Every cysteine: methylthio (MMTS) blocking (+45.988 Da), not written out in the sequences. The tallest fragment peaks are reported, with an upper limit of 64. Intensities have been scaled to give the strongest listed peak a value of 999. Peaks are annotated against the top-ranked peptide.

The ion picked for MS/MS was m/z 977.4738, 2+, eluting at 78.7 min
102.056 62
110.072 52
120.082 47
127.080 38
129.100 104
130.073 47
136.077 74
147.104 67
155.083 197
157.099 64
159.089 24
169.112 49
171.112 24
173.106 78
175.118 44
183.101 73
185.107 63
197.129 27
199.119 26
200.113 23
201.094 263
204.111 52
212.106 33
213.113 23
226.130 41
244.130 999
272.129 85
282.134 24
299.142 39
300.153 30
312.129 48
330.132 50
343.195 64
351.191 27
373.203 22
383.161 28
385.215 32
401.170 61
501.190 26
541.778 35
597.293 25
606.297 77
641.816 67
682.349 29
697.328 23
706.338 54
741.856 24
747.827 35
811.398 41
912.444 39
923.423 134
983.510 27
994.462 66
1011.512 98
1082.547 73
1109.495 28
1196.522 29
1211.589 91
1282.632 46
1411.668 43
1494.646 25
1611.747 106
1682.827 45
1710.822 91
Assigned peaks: 244.13 = y(3); 343.20 = y(4); 385.22 = b(3); 682.35 = b(6); 811.40 = b(7); 912.44 = b(8); 1011.51 = b(9); 1082.55 = b(10); 541.78 = b(10)++; 1211.59 = b(11); 606.30 = b(11)++; 1282.63 = b(12); 641.82 = b(12)++; 1411.67 = b(13); 706.34 = b(13)++; 741.86 = b(14)++; 1611.75 = b(15); 1710.82 = b(16); 597.29 = b(11)-H2O++; 697.33 = b(13)-H2O++; 983.51 = a(9); 1682.83 = a(16); 171.11 = internal VA; 197.13 = internal VP; 300.15 = internal VAE; 330.13 = internal AEE; 102.06 = imm(E)
Candidate: LDRPAEETVAEAEAEVPGA (secure, 99%)
Modified residues: none | Chemical formula: C82H132N22O33 | Precursor error: +0.2 ppm | Bonds covered: 12 of 18 | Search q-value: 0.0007 | Residues whose order the peaks leave open: L1-R3, P4-E6, P17-A19

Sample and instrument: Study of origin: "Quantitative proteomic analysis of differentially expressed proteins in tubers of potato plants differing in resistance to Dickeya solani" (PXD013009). The sample derives from Solanum tuberosum. Experimental condition: material: tuber tissue. The digestion used trypsin. The experiment used Q Exactive as its mass spectrometer.